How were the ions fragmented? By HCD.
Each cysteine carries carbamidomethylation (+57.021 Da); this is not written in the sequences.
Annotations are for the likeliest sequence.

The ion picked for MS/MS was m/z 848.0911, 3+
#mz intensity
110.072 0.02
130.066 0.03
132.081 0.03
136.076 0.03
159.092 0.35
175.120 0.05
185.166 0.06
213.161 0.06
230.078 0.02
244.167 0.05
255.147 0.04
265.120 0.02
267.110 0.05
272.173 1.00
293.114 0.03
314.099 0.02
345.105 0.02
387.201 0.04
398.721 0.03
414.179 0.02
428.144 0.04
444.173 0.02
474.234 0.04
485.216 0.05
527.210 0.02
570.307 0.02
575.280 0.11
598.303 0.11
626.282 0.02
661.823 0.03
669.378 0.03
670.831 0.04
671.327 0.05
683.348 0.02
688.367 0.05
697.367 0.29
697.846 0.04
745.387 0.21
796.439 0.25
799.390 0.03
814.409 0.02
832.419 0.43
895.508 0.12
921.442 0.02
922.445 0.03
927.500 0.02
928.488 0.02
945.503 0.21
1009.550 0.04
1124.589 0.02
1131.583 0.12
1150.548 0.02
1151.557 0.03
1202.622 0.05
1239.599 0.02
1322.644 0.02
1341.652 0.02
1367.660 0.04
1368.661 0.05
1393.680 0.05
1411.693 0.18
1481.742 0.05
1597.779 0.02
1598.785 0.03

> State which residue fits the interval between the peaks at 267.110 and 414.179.
The spacing comes out at 147.069. That corresponds to phenylalanine (F), residue mass 147.068.

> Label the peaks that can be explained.
110.072 -> Imm-H, 159.092 -> Imm-W, 175.120 -> y1, 185.166 -> internal-LV-CO, 213.161 -> internal-LV, 230.078 -> internal-ND, 255.147 -> y2-NH3, 267.110 -> b2, 272.173 -> y2, 345.105 -> internal-NDD, 387.201 -> y3, 398.721 -> b7++, 414.179 -> b3, 444.173 -> internal-VNDD, 474.234 -> y4, 485.216 -> b4, 570.307 -> a5, 575.280 -> y5, 598.303 -> b5, 661.823 -> b12-H2O++, 669.378 -> a6, 670.831 -> b12++, 671.327 -> b12++ isotope, 688.367 -> y6, 697.367 -> b6, 745.387 -> y7, 796.439 -> b7, 799.390 -> b14++, 814.409 -> y8-H2O, 832.419 -> y8, 895.508 -> b8, 927.500 -> y9-H2O, 945.503 -> y9, 1009.550 -> b9, 1131.583 -> y10, 1202.622 -> y11, 1239.599 -> b11, 1322.644 -> b12-H2O, 1393.680 -> b13-H2O, 1411.693 -> b13, 1597.779 -> b14, 1598.785 -> b14 isotope

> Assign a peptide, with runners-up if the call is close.
HEFALVVVNDDTAWLSGLTSDPR, probability 0.99

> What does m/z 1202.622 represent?
The signal at m/z 1202.622 is annotated y11: the last 11 residues (AWLSGLTSDPR), charge 1+.

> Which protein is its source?
BRISC and BRCA1-A complex member 1 (BABAM1, Q9NWV8), residues 142 to 164.